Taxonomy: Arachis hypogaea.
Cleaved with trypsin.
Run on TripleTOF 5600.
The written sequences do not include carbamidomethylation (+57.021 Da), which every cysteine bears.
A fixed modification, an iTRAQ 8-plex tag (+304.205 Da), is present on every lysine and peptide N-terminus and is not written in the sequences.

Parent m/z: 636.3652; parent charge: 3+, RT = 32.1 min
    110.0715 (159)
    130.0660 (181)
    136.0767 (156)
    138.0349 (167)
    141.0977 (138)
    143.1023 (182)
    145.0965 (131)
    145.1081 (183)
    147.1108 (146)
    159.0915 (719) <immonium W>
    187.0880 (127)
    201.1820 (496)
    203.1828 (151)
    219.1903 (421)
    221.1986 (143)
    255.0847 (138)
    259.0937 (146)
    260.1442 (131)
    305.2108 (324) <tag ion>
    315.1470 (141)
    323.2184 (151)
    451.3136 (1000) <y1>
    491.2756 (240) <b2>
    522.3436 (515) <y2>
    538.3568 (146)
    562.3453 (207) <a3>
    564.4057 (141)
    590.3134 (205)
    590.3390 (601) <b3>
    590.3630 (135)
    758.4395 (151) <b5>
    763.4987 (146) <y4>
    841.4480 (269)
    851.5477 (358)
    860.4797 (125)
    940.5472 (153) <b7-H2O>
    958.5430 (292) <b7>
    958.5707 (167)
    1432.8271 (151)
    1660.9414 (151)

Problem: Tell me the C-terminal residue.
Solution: Lysine, symbol K.

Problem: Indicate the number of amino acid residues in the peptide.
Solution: Residues: 12.

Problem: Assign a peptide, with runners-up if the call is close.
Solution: EGVPATVWQLAK, probability 0.99

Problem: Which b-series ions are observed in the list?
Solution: b2, b3, b5 and b7.

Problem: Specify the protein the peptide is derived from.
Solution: Lipoxygenase (Ahy_A09g042344, A0A445BFL9), residues 498 to 509; it is shared, with other genes numbering 1.